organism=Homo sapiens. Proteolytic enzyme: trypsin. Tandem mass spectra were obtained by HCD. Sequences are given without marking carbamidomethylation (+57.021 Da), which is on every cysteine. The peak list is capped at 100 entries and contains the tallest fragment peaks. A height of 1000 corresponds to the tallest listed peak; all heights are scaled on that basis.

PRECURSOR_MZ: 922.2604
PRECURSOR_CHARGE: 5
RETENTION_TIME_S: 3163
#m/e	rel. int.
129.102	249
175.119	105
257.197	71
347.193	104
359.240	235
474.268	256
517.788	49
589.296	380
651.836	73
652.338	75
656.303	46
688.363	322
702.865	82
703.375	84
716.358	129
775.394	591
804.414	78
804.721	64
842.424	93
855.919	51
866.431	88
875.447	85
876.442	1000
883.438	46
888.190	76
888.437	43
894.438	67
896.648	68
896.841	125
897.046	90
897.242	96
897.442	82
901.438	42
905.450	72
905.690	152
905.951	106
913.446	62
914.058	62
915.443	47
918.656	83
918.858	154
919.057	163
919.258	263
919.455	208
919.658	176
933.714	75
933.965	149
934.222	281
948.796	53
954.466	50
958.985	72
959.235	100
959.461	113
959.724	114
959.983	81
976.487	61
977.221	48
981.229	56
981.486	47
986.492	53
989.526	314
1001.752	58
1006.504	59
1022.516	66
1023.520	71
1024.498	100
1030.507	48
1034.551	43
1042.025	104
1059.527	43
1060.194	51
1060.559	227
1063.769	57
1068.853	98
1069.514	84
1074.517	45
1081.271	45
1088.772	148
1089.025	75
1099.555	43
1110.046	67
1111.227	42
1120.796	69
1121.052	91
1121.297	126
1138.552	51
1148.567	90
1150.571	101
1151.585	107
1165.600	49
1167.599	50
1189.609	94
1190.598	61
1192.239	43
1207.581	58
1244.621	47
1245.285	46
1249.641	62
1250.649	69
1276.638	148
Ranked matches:
1. KKYSNSNVIMHETSQYHVQHLATFIMDKSEAITSVDDAIR - very high, 99%
Chemical formula: C200H316N56O65S2
Calculated mass: 4606.2584 Da
Precursor mass error: +1.6 ppm
Bonds covered: 23 of 39
Taxon: Homo sapiens
Observed mass: 4606.266 Da
Residues whose order the peaks leave open: Y3-I9, T13-H17, V18-H20, T23-F24, M26-D27, A38-I39
Interpreted peaks:
- 129.102: b2^2
- 175.119: y1
- 257.197: b2
- 359.240: y3
- 474.268: y4
- 517.788: b9^2
- 589.296: y5
- 651.836: b11^2
- 652.338: b11^2 M+1
- 688.363: y6
- 702.865: y13^2
- 716.358: b12^2
- 775.394: y7
- 804.721: b20^3
- 842.424: b21^3
- 876.442: y8
- 918.656: p-H2O^5
- 918.858: p-NH3^5
- 919.057: p-NH3^5 M+1
- 919.258: p-NH3^5 M+2
- 919.455: p-NH3^5 M+3
- 948.796: b24^3
- 986.492: b25^3
- 989.526: y9
- 1006.504: y18^2
- 1024.498: b17^2
- 1034.551: b9
- 1042.025: y19^2
- 1059.527: y28^3
- 1060.559: y10
- 1111.227: b28^3
- 1148.567: b10-NH3
- 1165.600: b10
- 1189.609: y11
- 1244.621: b32^3
- 1276.638: y12